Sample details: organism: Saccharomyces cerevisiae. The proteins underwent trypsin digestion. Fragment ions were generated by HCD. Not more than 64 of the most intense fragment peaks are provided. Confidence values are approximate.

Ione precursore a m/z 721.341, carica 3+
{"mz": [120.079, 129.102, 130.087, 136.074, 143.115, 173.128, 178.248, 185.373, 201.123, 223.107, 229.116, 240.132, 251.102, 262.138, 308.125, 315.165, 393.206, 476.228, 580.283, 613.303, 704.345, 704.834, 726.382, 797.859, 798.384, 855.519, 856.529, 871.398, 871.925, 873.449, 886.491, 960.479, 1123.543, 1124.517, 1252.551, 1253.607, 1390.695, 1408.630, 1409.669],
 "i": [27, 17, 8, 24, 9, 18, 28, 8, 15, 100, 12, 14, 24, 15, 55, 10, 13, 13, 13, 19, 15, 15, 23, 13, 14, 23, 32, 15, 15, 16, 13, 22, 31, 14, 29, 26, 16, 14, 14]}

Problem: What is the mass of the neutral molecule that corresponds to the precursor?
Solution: Take the m/z, subtract 1.00728, multiply what remains by 3, and you get 2161.001 Da.

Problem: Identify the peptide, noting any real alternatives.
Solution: SYGIFGEGVEYSFLHVDDK
Match confidence: 0.99

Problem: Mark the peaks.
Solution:
m/z 262.14: y2
m/z 476.23: y4
m/z 613.30: y5
m/z 726.38: y6
m/z 873.45: y7
m/z 960.48: y8
m/z 1123.54: y9
m/z 704.83: y12 2+
m/z 797.86: y14 2+
m/z 871.40: y15 2+
m/z 251.10: b2
m/z 308.13: b3
m/z 129.10: y1-H2O
m/z 130.09: y1-NH3
m/z 223.11: a2
m/z 120.08: imm(F)
m/z 136.07: imm(Y)

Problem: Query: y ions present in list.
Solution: y2, y4, y5, y6, y7, y8, y9, y12, y14 and y15.

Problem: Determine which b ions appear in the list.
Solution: b2 and b3.

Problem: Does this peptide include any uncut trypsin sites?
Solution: Missed cleavages: none.